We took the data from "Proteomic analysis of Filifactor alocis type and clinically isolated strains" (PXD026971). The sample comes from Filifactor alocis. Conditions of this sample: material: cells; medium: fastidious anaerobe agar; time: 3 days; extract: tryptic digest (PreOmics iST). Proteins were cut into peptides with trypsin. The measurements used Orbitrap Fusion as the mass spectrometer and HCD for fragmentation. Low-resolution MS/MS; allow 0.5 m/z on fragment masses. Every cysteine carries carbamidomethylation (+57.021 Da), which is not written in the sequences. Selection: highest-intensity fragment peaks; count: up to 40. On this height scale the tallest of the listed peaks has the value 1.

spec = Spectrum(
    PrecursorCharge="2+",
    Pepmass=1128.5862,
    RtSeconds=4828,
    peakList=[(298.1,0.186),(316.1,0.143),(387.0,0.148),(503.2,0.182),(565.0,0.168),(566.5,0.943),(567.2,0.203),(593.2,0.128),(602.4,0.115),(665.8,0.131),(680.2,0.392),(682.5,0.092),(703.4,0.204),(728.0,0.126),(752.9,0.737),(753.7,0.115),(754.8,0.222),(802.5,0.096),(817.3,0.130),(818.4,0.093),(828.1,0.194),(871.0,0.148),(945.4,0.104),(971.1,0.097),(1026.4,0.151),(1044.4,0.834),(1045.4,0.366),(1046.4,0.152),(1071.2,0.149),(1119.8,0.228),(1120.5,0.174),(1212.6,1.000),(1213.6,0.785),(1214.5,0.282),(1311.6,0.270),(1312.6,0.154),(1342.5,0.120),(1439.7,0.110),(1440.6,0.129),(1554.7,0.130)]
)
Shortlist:
* DTVAEDADKVPAEIVTVENIK (99%)
Elemental formula: C97H162N24O37; Calculated mass: 2255.1533 Da; Matched intensity: 54%; Backbone bonds with an ion: 12 of 20; Protein's organism: Filifactor alocis
Peaks accounted for: y4 (503.2); y5 (602.4); y6 (703.4); y7 (802.5); y11 (1212.6); y12 (1311.6); y13 (1439.7); y14 (1554.7); y16(2+) (871.0); y18(2+) (971.1); y20(2+) (1071.2); b3 (316.1); b4 (387.0); b8 (817.3); b9 (945.4); b14(2+) (728.0); b3-18 (298.1); b10-18 (1026.4); b10 or y9 (1044.4); precursor-18(2+) (1119.8); y11 isotope (1213.6); y12 isotope (1312.6)